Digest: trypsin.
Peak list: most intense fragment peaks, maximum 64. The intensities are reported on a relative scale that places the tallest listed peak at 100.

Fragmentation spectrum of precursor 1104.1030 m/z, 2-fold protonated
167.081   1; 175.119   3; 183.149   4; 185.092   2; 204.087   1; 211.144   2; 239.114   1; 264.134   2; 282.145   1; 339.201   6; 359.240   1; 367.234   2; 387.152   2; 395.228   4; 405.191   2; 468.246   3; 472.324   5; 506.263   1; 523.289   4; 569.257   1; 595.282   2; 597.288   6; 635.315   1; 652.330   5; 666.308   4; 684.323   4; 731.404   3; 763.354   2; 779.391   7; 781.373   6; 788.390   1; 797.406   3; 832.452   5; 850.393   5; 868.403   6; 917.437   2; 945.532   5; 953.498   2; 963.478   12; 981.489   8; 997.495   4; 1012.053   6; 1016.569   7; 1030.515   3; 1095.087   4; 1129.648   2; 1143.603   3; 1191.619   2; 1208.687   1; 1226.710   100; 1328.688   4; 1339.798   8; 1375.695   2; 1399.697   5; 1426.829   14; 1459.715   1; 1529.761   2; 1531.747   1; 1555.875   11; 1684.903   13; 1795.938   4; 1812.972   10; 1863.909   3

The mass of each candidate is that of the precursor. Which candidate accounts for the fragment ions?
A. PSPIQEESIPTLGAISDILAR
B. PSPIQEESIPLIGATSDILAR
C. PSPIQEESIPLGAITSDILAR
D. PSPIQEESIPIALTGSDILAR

D; PSPIQEESIPIALTGSDILAR. Count the b and y ions that match: 19 for A, 21 for B, 21 for C and 24 for D.

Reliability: 99%
Fragment annotation: y1 at 175.119 | y3 at 359.240 | y4 at 472.324 | y7 at 731.404 | y8 at 832.452 | y9 at 945.532 | y10 at 1016.569 | y11 at 1129.648 | y12 at 1226.710 | y13 at 1339.798 | y14 at 1426.829 | y15 at 1555.875 | y16 at 1684.903 | y17 at 1812.972 | y19++ at 1012.053 | b2 at 185.092 | b3 at 282.145 | b4 at 395.228 | b5 at 523.289 | b6 at 652.330 | b7 at 781.373 | b8 at 868.403 | b9 at 981.489 | b11 at 1191.619 | y17-NH3 at 1795.938 | b2-H2O at 167.081 | b3-H2O at 264.134 | b5-NH3 at 506.263 | b8-H2O at 850.393 | b9-H2O at 963.478 | a4 at 367.234 | a9 at 953.498 | precursor-H2O++ at 1095.087 | PI-CO internal at 183.149 | PI internal at 211.144 | PIQ internal at 339.201 | QEE internal at 387.152 | PIQE internal at 468.246 | PIQEE internal at 597.288 | PIQEES internal at 684.323